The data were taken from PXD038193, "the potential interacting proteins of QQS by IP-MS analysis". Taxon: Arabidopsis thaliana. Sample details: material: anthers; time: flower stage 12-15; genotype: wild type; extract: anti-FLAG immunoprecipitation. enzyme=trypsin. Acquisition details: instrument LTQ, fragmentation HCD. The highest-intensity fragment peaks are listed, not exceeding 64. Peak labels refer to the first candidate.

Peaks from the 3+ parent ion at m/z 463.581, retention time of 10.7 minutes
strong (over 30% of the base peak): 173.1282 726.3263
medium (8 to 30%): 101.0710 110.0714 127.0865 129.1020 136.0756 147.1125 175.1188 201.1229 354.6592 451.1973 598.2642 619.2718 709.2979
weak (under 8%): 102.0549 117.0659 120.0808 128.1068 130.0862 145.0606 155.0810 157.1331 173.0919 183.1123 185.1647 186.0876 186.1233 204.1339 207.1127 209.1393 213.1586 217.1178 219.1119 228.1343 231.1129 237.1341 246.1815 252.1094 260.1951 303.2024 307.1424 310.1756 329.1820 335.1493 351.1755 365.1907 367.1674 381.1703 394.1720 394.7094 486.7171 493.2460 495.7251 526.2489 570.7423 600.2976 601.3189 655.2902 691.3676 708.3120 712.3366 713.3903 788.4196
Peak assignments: 147.1125 = y1 +K, 691.3676 = y7, 788.4196 = y8 +P, 394.7094 = y8^2, 252.1094 = b2 +HN, 365.1907 = b3 +I, 601.3189 = b5 +VH, 493.2460 = b9^2, 129.1020 = y1-18, 130.0862 = y1-17, 217.1178 = y2-17, 102.0549 = imm E, 110.0714 = imm H
Possible sequences:
* HNIVHPSAELGSK [likely, 70%]
Measured neutral mass: 1387.721 Da